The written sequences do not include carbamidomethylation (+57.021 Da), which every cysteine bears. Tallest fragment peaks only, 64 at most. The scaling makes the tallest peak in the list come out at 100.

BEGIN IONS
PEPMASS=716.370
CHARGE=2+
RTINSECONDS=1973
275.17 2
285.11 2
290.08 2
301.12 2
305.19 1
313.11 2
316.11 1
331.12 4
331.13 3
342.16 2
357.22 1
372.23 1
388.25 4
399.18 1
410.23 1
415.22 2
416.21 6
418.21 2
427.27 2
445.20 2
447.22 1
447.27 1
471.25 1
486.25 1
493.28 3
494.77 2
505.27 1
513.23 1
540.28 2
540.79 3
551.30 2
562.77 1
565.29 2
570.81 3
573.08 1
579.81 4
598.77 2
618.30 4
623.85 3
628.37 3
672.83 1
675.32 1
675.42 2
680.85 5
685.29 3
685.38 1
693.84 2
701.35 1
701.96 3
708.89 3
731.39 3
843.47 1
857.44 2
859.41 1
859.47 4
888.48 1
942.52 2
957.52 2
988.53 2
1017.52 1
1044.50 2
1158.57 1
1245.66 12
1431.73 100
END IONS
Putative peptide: ADSGIEKLDDLAGK [secure]
PTMs: none | Molecular formula: C60H102N16O24 | Explained intensity: 64% | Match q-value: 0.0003 | Cleavage: one end was not made by the enzyme | Residues the ladder does not order: A12-K14
Peak annotations: 275.17 is y3, 313.11 is b4-H2O, 331.13 is b4, 388.25 is y4, 486.25 is y5-NH3, 494.77 is y9 2+, 551.30 is y10 2+, 570.81 is y11-H2O 2+, 579.81 is y11 2+, 618.30 is y6, 680.85 is y13 2+, 701.35 is b7, 731.39 is y7, 859.47 is y8, 988.53 is y9, 1044.50 is b10, 1245.66 is y12, 1431.73 is precursor

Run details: For digestion, trypsin was used.